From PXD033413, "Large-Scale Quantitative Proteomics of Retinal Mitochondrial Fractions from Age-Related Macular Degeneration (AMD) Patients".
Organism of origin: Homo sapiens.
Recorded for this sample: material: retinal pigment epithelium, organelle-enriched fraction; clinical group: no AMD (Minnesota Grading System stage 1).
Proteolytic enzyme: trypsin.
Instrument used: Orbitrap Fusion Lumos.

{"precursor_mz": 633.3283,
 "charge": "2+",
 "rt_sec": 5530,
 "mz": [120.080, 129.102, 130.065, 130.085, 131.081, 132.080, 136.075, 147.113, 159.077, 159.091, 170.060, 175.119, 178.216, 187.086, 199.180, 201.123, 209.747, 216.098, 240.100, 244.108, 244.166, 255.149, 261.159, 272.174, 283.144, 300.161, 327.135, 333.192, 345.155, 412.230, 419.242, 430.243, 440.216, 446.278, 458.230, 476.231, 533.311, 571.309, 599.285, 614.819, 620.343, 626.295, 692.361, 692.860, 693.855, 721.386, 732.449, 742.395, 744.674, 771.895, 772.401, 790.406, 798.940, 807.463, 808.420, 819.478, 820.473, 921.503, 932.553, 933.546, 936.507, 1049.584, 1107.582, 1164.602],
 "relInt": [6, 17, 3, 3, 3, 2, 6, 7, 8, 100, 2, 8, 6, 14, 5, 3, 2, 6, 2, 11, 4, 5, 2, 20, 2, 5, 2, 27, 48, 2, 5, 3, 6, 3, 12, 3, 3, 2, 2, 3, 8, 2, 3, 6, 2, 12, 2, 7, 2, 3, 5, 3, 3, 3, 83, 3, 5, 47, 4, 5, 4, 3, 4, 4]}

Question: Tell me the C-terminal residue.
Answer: Lysine (K).

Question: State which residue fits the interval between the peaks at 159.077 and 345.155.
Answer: A residue mass of 186.079, that of tryptophan (W), matches the observed gap of 186.078.

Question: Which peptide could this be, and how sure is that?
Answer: TGWISTSSIWK, 0.99

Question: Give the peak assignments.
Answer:
159.091 → W immonium
808.420 → y(7)
345.155 → b(3)
921.503 → y(8)
333.192 → y(2)
129.102 → y(1)-H2O
721.386 → y(6)
244.108 → internal-GW
620.343 → y(5)
159.077 → b(2)
147.113 → y(1)
1164.602 → y(10)
1107.582 → y(9)
790.406 → y(7)-H2O
446.278 → y(3)
533.311 → y(4)
131.081 → a(2)
130.085 → y(1)-NH3
201.123 → internal-IS

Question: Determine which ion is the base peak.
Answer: m/z 159.091, ion W immonium, the immonium ion of tryptophan.

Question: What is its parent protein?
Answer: Isoleucine--tRNA ligase, mitochondrial (IARS2, Q9NSE4), residues 861 to 871.

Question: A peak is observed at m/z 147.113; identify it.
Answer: m/z 147.113 represents y(1), namely the last residue (K), charge 1+.

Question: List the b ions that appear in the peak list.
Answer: b2 and b3.